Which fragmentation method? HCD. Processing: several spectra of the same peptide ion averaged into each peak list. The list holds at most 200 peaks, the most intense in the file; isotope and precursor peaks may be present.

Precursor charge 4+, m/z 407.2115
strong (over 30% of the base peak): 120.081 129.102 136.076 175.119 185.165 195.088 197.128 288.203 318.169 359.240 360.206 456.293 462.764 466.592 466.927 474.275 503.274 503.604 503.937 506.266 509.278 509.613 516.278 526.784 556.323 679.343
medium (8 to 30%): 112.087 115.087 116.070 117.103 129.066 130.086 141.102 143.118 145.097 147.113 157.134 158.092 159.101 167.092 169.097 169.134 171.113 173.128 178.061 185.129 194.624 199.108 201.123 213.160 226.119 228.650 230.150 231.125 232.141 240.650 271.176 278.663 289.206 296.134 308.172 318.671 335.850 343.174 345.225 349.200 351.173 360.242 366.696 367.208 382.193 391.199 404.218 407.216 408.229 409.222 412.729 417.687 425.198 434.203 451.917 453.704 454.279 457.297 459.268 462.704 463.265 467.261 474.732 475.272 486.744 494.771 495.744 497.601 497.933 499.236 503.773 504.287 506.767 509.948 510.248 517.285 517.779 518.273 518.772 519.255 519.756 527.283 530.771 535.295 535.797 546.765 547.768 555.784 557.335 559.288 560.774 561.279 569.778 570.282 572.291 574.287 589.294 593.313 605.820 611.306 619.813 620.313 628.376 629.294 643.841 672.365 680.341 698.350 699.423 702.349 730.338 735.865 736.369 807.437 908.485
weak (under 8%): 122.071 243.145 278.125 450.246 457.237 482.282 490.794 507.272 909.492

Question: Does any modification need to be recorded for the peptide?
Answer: Yes, dioxidation on R7.

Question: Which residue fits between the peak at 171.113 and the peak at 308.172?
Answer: That is a gap of 137.059, so it matches histidine (H) (residue mass 137.059).

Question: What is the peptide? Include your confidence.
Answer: IGHTVER[Dioxidation]EDTPAIR
Conf.: 0.99
Also possible: none found

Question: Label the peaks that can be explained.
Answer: immonium R-NH3 = 112.09 | a2 = 143.12 | y1-NH3 = 158.09 | b2 = 171.11 | y1 = 175.12 | y4++ = 228.65 | y2-NH3 = 271.18 | int GHT-H2O = 278.13 | y2 = 288.20 | y2 isotope = 289.21 | int GHT = 296.13 | b3 = 308.17 | y3 = 359.24 | y3 isotope = 360.24 | precursor++++ = 407.22 | b4 = 409.22 | y4 = 456.29 | y4 isotope = 457.30 | y8-NH3++ = 486.74 | y5 = 557.34 | y6 = 672.37

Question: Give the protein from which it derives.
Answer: Large ribosomal subunit protein uL30 (rpmD, P0AG51), residues 32 to 45.

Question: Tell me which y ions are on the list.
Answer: y1, y2, y3, y4, y5 and y6.

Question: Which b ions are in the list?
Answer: b2, b3 and b4.